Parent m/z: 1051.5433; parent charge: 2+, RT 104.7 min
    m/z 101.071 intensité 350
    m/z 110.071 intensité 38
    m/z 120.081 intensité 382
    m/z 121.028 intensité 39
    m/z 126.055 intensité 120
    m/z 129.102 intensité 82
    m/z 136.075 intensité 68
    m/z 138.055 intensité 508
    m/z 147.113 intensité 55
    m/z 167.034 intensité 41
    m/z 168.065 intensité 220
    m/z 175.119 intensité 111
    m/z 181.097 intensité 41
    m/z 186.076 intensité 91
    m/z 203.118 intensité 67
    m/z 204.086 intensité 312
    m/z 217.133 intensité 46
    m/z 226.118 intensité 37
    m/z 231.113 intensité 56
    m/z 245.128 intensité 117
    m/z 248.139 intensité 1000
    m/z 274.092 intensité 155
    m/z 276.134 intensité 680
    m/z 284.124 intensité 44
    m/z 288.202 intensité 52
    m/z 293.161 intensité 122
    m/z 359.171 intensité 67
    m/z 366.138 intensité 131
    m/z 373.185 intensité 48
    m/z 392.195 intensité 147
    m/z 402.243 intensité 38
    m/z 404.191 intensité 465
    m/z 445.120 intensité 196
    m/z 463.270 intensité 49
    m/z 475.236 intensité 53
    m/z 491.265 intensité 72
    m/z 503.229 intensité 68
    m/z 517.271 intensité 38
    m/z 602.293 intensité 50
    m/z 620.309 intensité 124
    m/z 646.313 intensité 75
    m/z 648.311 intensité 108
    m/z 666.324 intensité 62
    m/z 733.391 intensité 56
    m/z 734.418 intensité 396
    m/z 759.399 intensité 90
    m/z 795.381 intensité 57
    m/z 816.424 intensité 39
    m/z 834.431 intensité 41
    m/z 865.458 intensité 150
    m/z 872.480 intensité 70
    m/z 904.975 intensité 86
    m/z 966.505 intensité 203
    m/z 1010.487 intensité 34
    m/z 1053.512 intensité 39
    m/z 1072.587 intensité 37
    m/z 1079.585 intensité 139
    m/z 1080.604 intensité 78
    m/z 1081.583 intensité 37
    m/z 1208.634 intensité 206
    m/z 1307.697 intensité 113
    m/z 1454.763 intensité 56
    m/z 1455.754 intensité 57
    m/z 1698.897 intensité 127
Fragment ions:
ion	m/z
y_1+	175.12
y_2+	288.20
y_6+	734.42
y_7+	865.46
y_8+	966.51
y_9+	1079.59
y_10+	1208.63
y_11+	1307.70
y_12+	1454.76
y_14+	1698.90
b_2+	276.13
b_3+	404.19
b_5+	648.31
b_6+	795.38
y_15-H2O++	904.98
a_1+	101.07
a_2+	248.14
internal PF-CO	217.13
internal QP	226.12
internal PF	245.13
internal FQP	373.19
internal PFF	392.20
internal PFFV	491.27
internal PFFVE	620.31
internal PFFVEL	733.39
immonium F	120.08
immonium Y	136.08
y_12+ iso1	1455.75
Leading candidate: [Carbamidomethyl]-AFQPFFVELTMPYSVIR
Est. probability: 0.75
Measured neutral mass: 2101.072 Da

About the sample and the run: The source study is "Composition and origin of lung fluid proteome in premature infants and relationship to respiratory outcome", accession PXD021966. Sample: Homo sapiens. Sample details: material: blood plasma; clinical group: intubated premature infant with lung injury. Protease: trypsin. Tandem mass spectra were obtained on Q Exactive by means of HCD fragmentation.